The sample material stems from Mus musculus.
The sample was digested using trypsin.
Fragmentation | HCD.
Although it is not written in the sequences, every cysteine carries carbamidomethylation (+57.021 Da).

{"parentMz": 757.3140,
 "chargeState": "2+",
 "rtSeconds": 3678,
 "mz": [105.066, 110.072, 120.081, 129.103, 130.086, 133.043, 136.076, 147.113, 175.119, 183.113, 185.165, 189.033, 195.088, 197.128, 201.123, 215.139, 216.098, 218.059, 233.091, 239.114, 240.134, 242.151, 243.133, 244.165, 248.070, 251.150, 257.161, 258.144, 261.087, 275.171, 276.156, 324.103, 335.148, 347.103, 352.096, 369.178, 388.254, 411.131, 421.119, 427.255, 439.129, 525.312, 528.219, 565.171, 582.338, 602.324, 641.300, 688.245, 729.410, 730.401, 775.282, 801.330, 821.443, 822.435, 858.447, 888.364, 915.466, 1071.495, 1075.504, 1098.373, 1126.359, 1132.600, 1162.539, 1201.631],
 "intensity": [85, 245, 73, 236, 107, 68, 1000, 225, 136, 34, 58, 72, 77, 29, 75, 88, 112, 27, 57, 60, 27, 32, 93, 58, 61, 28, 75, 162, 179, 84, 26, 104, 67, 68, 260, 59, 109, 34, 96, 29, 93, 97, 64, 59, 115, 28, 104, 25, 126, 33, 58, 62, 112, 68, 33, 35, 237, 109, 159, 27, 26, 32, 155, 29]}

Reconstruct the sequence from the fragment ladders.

The precursor sits at m/z 757.3140 with charge 2+, so the neutral mass is 1512.613 Da.

y series read C-terminus first; origin at water plus a proton (19.018):
y1 147.113: +128.095 = K
y2 275.171: +128.058 = Q
y3 388.254: +113.083 = L/I
y4 525.312: +137.058 = H
y5 582.338: +57.026 = G
y6 729.410: +147.072 = F
y7 858.447: +129.037 = E
y8 915.466: +57.019 = G
y9 1075.504: +160.038 = C(+57.02)
y10 1162.539: +87.035 = S
Step from the final y ion to the whole peptide (MH+): 351.08 = a gap, not read here

We read the b series from the N-terminus, starting from a proton (1.007):
b1 189.033: +188.026 = C(+57.02) with the terminal +27.99
b2 352.096: +163.063 = Y
b3 439.129: +87.033 = S
b ion 1126.359: +687.230 = a gap, not read here
From the last b ion to the whole peptide (MH+, less water): 369.25 = a gap, not read here

We match the spectrum to (fo)-CYSCGEFGHIQK, calculated mass 1512.613 Da. Telling L from I takes more than these masses.

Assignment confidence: strong
Explained peaks: 110.07 imm(H), 120.08 imm(F), 129.10 y1-H2O, 130.09 y1-NH3, 133.04 imm(C(cam)), 136.08 imm(Y), 147.11 y1, 189.03 b1, 195.09 int(GH), 218.06 int(CG), 242.15 int(IQ), 248.07 int(SC), 251.15 int(HI), 257.16 y2-H2O, 258.14 y2-NH3, 275.17 y2, 324.10 a2, 347.10 int(CGE), 352.10 b2, 388.25 y3, 411.13 a3, 421.12 b3-H2O, 439.13 b3, 525.31 y4, 582.34 y5, 729.41 y6, 858.45 y7, 915.47 y8, 1075.50 y9, 1098.37 a9, 1126.36 b9, 1162.54 y10